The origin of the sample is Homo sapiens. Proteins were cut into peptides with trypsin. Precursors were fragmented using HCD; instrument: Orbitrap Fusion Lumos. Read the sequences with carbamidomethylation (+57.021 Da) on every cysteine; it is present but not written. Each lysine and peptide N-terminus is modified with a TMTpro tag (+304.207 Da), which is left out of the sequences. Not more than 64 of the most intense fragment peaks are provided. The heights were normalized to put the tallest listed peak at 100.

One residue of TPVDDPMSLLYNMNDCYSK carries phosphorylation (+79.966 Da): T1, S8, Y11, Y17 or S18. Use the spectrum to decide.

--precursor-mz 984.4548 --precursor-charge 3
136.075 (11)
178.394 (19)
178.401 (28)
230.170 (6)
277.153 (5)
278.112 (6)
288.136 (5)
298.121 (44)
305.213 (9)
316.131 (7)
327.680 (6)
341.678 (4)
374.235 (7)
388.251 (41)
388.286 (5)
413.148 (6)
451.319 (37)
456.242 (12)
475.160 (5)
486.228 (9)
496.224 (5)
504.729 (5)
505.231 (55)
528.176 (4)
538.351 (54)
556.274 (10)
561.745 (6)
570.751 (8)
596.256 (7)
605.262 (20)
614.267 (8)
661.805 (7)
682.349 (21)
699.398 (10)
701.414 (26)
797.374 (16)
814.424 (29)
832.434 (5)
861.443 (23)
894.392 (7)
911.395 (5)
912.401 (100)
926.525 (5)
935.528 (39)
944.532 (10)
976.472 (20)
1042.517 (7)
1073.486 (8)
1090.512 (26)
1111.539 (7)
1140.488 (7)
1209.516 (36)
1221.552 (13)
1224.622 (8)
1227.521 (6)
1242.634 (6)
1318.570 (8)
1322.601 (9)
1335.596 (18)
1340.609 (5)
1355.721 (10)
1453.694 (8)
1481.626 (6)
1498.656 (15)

Answer: T1 (T[Phospho]PVDDPMSLLYNMNDCYSK). What is seen for b1+ at 486.228, b3+ at 682.349 and b5+ at 912.401 fits T1 and does not fit S8. Agreement with b3+ at 682.349, b4+ at 797.374 and b5+ at 912.401 is found for T1 but not for Y11. Localization to T1 is in line with y3+ at 701.414, b5+ at 912.401 and y6+ at 1090.512; localization to Y17 is not.

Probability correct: 0.99
Marked peaks:
imm(Y) 136.075
internal LY 277.153
internal YN 278.112
internal PMS-H2O 298.121
intact tag 305.213
internal PMS 316.131
y1+ 451.319
internal NMND 475.160
b1+ 486.228
y2+ 538.351
b3+ 682.349
b4-H3PO4+ 699.398
y3+ 701.414
b4+ 797.374
b5-H3PO4+ 814.424
y4+ 861.443
b5-H2O+ 894.392
b5+ 912.401
y5+ 976.472
b7-H3PO4+ 1042.517
y6-NH3+ 1073.486
y6+ 1090.512
b7+ 1140.488
b8-H2O+ 1209.516
y7+ 1221.552
b8+ 1227.521
b9-H3PO4+ 1242.634
y8-NH3+ 1318.570
b9-H2O+ 1322.601
y8+ 1335.596
b9+ 1340.609
b10-H3PO4+ 1355.721
b10+ 1453.694
y9-NH3+ 1481.626
y9+ 1498.656